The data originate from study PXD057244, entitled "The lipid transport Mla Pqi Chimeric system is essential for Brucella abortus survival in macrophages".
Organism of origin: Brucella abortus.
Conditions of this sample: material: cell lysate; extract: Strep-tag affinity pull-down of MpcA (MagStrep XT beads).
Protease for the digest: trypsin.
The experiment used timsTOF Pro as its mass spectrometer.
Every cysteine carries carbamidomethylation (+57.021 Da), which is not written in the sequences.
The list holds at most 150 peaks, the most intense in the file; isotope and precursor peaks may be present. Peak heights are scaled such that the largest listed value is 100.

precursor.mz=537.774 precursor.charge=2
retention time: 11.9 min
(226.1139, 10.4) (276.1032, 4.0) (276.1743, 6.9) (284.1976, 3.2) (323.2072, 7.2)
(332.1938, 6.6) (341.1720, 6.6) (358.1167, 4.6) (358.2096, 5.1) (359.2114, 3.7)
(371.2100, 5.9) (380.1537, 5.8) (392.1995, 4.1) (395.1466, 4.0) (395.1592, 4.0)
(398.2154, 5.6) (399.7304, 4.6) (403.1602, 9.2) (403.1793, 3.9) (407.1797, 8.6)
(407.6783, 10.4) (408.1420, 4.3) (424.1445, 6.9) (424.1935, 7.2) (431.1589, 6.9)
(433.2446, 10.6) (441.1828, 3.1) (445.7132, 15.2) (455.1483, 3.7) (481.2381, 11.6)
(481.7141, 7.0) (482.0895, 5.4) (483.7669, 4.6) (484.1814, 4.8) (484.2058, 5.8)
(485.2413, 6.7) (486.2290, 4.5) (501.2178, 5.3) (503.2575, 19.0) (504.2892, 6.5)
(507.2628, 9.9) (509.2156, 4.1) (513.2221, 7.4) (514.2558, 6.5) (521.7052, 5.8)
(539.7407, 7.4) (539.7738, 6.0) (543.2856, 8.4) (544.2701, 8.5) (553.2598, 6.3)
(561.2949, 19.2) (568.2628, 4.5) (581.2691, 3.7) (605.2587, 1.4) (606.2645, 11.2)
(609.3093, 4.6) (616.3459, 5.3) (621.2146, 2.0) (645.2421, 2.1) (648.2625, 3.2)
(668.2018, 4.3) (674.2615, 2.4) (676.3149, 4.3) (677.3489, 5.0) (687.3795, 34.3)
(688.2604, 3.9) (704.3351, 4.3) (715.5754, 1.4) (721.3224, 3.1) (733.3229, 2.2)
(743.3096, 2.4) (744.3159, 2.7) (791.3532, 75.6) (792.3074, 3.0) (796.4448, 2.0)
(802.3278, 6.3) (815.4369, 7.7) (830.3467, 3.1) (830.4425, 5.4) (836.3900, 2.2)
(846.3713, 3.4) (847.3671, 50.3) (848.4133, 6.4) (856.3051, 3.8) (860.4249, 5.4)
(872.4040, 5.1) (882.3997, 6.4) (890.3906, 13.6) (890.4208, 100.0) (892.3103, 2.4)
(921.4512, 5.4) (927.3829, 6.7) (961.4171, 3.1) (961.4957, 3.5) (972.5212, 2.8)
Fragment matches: 433.2446 [y4]; 561.2949 [y5]; 676.3149 [y6]; 791.3532 [y7]; 890.4208 [y8]; 445.7132 [y8++]; 284.1976 [b3]; 514.2558 [b5]; 543.2856 [y5-H2O]; 544.2701 [y5-NH3]; 872.4040 [y8-H2O]
Proposed peptides:
1. ALVDDQSAQK - confident, 99%
Formula: C44H75N13O18
Matched intensity: 33%
Bonds covered: 5 of 9
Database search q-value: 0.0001
Organism: Brucella abortus